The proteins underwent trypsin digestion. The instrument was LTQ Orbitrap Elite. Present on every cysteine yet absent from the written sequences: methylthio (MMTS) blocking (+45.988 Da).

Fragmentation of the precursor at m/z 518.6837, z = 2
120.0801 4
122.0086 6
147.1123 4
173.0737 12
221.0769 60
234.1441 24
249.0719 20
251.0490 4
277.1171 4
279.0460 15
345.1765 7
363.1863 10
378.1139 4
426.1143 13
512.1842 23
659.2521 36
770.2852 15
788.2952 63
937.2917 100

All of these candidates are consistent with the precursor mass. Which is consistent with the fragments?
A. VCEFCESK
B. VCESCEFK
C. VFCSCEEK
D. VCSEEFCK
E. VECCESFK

The answer is VCEFCESK, option A.

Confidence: confident, 99%
Fragment annotation: 937.2917: y7, 788.2952: y6, 221.0769: a2, 659.2521: y5, 234.1441: y2, 512.1842: y4, 249.0719: b2, 770.2852: y6-H2O, 279.0460: internal CE, 426.1143: internal CEF, 363.1863: y3, 345.1765: y3-H2O, 378.1139: b3, 277.1171: internal EF, 251.0490: internal CE-CO, 147.1123: y1, 120.0801: F immonium